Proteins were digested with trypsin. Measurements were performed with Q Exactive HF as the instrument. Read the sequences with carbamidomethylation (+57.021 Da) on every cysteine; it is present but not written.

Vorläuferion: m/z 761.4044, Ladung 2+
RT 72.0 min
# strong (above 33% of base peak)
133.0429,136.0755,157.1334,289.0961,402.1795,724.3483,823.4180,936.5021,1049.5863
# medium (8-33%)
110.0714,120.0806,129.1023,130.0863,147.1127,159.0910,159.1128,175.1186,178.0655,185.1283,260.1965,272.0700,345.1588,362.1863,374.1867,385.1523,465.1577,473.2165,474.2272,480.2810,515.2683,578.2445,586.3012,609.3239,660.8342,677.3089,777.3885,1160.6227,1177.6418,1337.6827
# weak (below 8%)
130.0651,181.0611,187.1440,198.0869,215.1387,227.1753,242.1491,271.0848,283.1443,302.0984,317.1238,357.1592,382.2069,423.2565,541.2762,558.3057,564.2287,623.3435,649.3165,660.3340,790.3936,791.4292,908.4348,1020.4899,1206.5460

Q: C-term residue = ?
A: K, lysine.

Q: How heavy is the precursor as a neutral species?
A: Neutral mass: 1520.794 Da; formula: (m/z − 1.00728) × 2.

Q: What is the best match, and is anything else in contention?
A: AICQILVDEGYIK (99%)

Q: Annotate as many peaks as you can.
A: 129.1023: y1-H2O; 130.0863: y1-NH3; 133.0429: imm C(cam); 136.0755: imm Y; 147.1127: y1; 157.1334: a2; 185.1283: b2; 227.1753: int. IL; 242.1491: int. QI; 260.1965: y2; 289.0961: int. CQ; 302.0984: int. DEG; 345.1588: b3; 402.1795: int. ICQ; 423.2565: y3; 465.1577: int. DEGY; 473.2165: b4; 480.2810: y4; 558.3057: a5; 586.3012: b5; 609.3239: y5; 660.3340: y11-H2O^2; 660.8342: y11-NH3^2; 724.3483: y6; 823.4180: y7; 936.5021: y8; 1049.5863: y9; 1160.6227: y10-NH3; 1177.6418: y10; 1337.6827: y11